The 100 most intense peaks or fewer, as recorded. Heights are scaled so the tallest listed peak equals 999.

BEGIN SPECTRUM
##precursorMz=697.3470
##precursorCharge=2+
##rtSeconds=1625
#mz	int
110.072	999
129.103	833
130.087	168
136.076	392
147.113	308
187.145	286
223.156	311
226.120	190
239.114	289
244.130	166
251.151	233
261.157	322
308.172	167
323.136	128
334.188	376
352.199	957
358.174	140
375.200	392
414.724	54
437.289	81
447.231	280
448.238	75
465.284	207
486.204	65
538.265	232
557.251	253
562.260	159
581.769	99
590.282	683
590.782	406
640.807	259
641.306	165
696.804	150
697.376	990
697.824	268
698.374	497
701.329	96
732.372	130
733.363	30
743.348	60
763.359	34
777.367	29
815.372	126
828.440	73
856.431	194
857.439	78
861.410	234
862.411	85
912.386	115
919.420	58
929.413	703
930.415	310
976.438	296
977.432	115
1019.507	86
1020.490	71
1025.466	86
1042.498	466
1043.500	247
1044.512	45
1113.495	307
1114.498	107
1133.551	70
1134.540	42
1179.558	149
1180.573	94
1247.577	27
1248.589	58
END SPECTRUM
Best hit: ITHINNYYNNK 99%
PTMs: none
Precursor mass error: +0.6 ppm
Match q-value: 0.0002
Taxon: Plasmodium falciparum
Order not fixed by the main ion series: none
Marked peaks: 110.072 Imm-H; 352.199 b3; 129.103 y1-H2O; 929.413 y7; 590.282 y9^2; 1042.498 y8; 590.782 y9^2 isotope; 136.076 Imm-Y; 375.200 y3; 334.188 b3-H2O; 261.157 y2; 223.156 int(HI-CO); 930.415 y7 isotope; 147.113 y1; 239.114 int(TH); 187.145 a2; 640.807 y10^2; 1043.500 y8 isotope; 251.151 int(HI); 538.265 y4; 465.284 b4; 856.431 b7; 130.087 y1-NH3; 244.130 y2-NH3; 641.306 y10^2 isotope; 1179.558 y9; 358.174 y3-NH3; 815.372 y6; 912.386 y7-NH3; 581.769 y9-NH3^2; 701.329 y5; 1025.466 y8-NH3; 1019.507 b8; 437.289 a4; 857.439 b7 isotope; 828.440 a7; 1133.551 b9; 1044.512 y8 2nd isotope; 1247.577 b10

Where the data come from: The specimen is from Plasmodium falciparum 3D7. Recorded for this sample: strain: 3D7. Digestion protease: trypsin. Mass spectrometer Q Exactive HF-X, fragmentation HCD.